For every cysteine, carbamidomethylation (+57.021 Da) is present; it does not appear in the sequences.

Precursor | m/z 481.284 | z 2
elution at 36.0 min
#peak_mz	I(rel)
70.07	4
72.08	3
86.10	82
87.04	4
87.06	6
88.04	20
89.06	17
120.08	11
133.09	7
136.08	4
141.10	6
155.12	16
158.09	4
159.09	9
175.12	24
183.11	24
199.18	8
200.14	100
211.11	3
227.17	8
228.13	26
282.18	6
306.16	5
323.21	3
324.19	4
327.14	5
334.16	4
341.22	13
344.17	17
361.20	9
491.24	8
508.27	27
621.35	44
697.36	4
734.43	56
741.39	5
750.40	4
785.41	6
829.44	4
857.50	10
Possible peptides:
  NLLLFWR (99%)
Calculated mass: 960.5545 Da
Bond coverage: 5 of 6
Source protein: E3 ubiquitin-protein ligase linker protein MMS1 (MMS1, Q06211)
Protein positions: 1273-1279
Organism: Saccharomyces cerevisiae
Measured neutral mass: 960.553 Da
Peak identities: [(86.10, "immonium L/I"), (87.06, "a1"), (120.08, "immonium F"), (158.09, "y1-NH3"), (159.09, "immonium W"), (175.12, "y1"), (199.18, "int. LL-CO"), (200.14, "a2"), (211.11, "b2-NH3"), (227.17, "int. LL"), (228.13, "b2"), (306.16, "int. FW-CO"), (323.21, "b3-H2O"), (324.19, "b3-NH3"), (334.16, "int. FW"), (341.22, "b3"), (344.17, "y2-NH3"), (361.20, "y2"), (491.24, "y3-NH3"), (508.27, "y3"), (621.35, "y4"), (734.43, "y5")]

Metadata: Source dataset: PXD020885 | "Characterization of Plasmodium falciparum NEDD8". The analysed material came from Saccharomyces cerevisiae. Experimental condition: strain: BY4741; material: anti-HA immunoprecipitate of cell lysate; genotype: rub1 deletion expressing HA-tagged yeast Rub1; treatment: anti-HA immunoprecipitation; medium: YPD; extract: in-gel tryptic digest. Proteins were digested with trypsin. Instrument used: Q Exactive HF. Fragmentation used: HCD.